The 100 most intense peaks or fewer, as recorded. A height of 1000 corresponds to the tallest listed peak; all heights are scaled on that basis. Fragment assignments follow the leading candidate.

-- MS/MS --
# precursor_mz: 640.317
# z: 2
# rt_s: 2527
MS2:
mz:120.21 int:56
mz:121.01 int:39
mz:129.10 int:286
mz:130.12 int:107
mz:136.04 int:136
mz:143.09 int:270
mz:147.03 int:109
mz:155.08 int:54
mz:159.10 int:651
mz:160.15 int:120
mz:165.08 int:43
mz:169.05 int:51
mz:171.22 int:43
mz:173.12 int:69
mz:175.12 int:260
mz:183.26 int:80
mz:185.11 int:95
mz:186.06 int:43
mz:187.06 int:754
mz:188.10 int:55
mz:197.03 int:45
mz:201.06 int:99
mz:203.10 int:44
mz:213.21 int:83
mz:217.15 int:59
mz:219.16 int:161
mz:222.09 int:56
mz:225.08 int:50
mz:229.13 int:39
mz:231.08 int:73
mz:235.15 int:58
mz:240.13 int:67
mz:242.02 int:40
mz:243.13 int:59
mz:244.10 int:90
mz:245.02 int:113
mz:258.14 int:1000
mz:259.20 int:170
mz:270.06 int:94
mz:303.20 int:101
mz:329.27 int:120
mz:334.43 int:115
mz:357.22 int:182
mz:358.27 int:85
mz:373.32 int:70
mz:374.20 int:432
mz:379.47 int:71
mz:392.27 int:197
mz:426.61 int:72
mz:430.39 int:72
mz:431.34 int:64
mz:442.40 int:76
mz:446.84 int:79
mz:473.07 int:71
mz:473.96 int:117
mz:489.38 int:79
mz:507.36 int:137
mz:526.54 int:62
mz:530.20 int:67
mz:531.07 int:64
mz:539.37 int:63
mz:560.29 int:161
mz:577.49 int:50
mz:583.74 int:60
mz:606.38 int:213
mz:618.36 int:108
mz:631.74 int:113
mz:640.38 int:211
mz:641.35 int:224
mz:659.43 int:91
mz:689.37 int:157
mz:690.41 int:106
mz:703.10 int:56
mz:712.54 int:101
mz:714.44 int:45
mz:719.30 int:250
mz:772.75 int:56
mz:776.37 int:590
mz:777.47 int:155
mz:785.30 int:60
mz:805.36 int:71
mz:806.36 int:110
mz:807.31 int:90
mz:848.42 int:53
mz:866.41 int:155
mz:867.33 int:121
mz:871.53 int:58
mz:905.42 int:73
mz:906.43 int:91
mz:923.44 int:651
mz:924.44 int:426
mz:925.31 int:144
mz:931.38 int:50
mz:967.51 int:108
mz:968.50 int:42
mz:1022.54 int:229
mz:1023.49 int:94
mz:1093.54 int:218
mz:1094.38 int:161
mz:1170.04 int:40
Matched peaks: y1 = 175.12; y3 = 303.20; y4 = 374.20; y5 = 489.38; y6 = 560.29; y7 = 689.37; y8 = 776.37; y9 = 923.44; y10 = 1022.54; y11 = 1093.54; b2 = 187.06; b3 = 258.14; b4 = 357.22; b9 = 906.43; y2-NH3 = 229.13; y9-H2O = 905.42; b2-H2O = 169.05; b3-H2O = 240.13; a2 = 159.10; a4 = 329.27; imm. F = 120.21; y8+i = 777.47; y9+i = 924.44; y10+i = 1023.49; y11+i = 1094.38
Possible identities: {"SVAVFSEADAGAR": 0.99}
Chemical formula: C54H86N16O20
Share of listed intensity explained: 49%
Cleavages seen: 10 of 12
Neutral mass: 1278.619 Da
Order taken from the database: S1-V2, G11-A12

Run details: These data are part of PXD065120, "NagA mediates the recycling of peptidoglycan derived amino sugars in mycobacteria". In terms of species, the sample is from Mycolicibacterium smegmatis. The sample: material: whole cells; medium: Middlebrook 7H9; time: mid-exponential phase (OD600 0.8); genotype: nagA deletion mutant. Enzymatic digestion was performed using trypsin. The measurements were made on Orbitrap Fusion. MS2 resolution: low (0.5 m/z tolerance).